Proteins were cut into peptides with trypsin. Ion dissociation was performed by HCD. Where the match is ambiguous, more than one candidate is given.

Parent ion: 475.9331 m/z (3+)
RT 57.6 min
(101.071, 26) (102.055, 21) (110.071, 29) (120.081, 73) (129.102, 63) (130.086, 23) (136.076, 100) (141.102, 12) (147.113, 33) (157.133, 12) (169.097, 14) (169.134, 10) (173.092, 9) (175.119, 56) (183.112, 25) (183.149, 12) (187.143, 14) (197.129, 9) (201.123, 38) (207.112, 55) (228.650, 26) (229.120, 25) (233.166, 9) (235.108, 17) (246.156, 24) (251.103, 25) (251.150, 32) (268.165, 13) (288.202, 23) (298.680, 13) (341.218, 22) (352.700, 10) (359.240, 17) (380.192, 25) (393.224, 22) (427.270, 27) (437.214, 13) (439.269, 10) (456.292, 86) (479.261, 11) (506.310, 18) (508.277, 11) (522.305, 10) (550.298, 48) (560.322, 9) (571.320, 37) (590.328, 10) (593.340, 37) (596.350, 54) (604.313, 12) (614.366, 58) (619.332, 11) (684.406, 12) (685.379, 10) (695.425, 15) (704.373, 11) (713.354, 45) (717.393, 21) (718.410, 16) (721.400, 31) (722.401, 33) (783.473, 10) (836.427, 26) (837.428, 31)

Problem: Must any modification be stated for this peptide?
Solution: The answer is no.

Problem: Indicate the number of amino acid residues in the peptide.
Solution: 13 residues.

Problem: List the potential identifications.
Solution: LHEVAYVGTPLAR
Certainty: confident

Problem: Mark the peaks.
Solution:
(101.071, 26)[none] (102.055, 21)[immonium E] (110.071, 29)[immonium H] (120.081, 73)[none] (129.102, 63)[none] (130.086, 23)[none] (136.076, 100)[immonium Y] (141.102, 12)[none] (147.113, 33)[none] (157.133, 12)[none] (169.097, 14)[none] (169.134, 10)[none] (173.092, 9)[none] (175.119, 56)[y1] (183.112, 25)[none] (183.149, 12)[none] (187.143, 14)[none] (197.129, 9)[none] (201.123, 38)[none] (207.112, 55)[none] (228.650, 26)[y4^2+] (229.120, 25)[none] (233.166, 9)[none] (235.108, 17)[none] (246.156, 24)[y2] (251.103, 25)[none] (251.150, 32)[b2] (268.165, 13)[none] (288.202, 23)[none] (298.680, 13)[y6-18^2+] (341.218, 22)[none] (352.700, 10)[none] (359.240, 17)[y3] (380.192, 25)[b3] (393.224, 22)[none] (427.270, 27)[none] (437.214, 13)[int. HEVA] (439.269, 10)[y4-17] (456.292, 86)[y4] (479.261, 11)[b4] (506.310, 18)[none] (508.277, 11)[none] (522.305, 10)[a5] (550.298, 48)[b5] (560.322, 9)[none] (571.320, 37)[none] (590.328, 10)[none] (593.340, 37)[none] (596.350, 54)[y6-18] (604.313, 12)[none] (614.366, 58)[y6] (619.332, 11)[none] (684.406, 12)[none] (685.379, 10)[none] (695.425, 15)[y7-18] (704.373, 11)[none] (713.354, 45)[b6] (717.393, 21)[none] (718.410, 16)[none] (721.400, 31)[none] (722.401, 33)[none] (783.473, 10)[none] (836.427, 26)[none] (837.428, 31)[none]

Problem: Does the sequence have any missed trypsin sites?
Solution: No, none.